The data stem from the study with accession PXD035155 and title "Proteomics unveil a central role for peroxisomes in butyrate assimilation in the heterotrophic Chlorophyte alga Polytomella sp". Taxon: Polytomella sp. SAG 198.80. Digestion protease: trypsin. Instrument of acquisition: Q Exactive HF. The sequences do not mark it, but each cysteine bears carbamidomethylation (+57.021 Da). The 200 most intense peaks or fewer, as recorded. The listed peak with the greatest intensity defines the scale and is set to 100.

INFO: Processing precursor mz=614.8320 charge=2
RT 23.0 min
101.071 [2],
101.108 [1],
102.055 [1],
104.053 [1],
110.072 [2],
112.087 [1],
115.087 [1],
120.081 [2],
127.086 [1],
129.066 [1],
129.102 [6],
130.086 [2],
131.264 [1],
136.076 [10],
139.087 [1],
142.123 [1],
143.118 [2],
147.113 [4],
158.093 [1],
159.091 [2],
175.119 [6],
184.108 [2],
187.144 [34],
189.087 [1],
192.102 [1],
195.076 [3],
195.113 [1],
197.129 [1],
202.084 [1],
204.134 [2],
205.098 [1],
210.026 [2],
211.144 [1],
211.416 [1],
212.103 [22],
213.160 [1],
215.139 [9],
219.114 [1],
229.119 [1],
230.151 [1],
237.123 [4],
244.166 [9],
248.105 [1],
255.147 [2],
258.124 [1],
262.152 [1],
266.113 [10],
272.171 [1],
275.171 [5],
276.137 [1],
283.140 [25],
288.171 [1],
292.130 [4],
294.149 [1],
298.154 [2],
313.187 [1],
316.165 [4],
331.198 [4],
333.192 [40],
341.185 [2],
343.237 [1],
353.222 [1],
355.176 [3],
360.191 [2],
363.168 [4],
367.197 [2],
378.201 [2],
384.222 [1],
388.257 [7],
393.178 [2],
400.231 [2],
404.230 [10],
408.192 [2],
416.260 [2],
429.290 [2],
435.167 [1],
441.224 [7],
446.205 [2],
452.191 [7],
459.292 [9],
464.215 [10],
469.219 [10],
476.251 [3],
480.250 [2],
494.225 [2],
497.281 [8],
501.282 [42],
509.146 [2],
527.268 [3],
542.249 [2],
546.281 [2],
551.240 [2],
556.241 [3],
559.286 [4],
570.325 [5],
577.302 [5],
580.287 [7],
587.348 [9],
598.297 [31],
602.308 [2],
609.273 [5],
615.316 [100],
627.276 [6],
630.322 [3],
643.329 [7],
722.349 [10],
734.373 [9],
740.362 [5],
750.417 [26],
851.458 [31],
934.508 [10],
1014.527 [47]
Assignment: TIYTYQALAGK (confidence 0.99)
Formula: C57H89N13O17 | Explained intensity: 33% | Measured neutral mass: 1227.649 Da
Peak annotations: 101.071 immonium Q, 101.108 immonium K, 129.102 y_1-H2O, 130.086 y_1-NH3, 136.076 immonium Y, 147.113 y_1, 187.144 a_2, 197.129 b_2-H2O, 204.134 y_2, 215.139 b_2, 230.151 y_5++, 275.171 y_3, 313.187 internal QAL, 360.191 b_3-H2O, 363.168 internal YQA, 367.197 y_7-NH3++, 378.201 b_3, 384.222 internal QALA, 388.257 y_4, 393.178 internal TYQ, 459.292 y_5, 464.215 internal TYQA, 476.251 internal YQAL, 556.241 internal YTYQ, 570.325 y_6-NH3, 587.348 y_6, 750.417 y_7, 851.458 y_8, 1014.527 y_9